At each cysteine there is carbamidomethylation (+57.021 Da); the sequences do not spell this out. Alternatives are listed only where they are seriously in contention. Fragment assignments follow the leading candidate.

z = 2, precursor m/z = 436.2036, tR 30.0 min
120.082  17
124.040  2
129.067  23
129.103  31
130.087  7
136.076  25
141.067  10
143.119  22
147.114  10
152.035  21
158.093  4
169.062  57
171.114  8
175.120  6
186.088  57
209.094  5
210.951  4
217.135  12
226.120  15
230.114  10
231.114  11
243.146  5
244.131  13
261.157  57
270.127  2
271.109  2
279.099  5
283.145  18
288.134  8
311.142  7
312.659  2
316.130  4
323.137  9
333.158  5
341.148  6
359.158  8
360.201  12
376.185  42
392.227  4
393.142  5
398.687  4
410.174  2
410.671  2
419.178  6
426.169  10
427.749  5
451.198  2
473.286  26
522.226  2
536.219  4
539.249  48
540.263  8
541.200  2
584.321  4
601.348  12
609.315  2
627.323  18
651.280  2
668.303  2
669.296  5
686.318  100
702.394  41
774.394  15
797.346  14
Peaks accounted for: 147.114 is y1, 261.157 is y2, 376.185 is y3, 539.249 is y4, 270.127 is y4++, 686.318 is y5, 186.088 is b2, 333.158 is b3, 129.103 is y1-H2O, 130.087 is y1-NH3, 243.146 is y2-H2O, 244.131 is y2-NH3, 359.158 is y3-NH3, 522.226 is y4-NH3, 668.303 is y5-H2O, 669.296 is y5-NH3, 797.346 is y6-NH3, 398.687 is y6-H2O++, 169.062 is b2-NH3, 316.130 is b3-NH3, 158.093 is a2, 279.099 is internal YD, 283.145 is internal FY-CO, 311.142 is internal FY, 393.142 is internal YDN, 426.169 is internal FYD, 120.082 is Imm-F, 136.076 is Imm-Y
ID: GQFYDNK - confident, 99%
Precursor mass error: +6.3 ppm
Intensity explained: 62%
Bond coverage: 5 of 6
Source protein: Histone-lysine N-methyltransferase SUV39H2 (SUV39H2, Q9H5I1)
Protein's organism: Homo sapiens
Order taken from the database: G1-Q2

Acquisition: The sample was sourced from Homo sapiens. Proteins were digested with trypsin. Precursors were fragmented using HCD.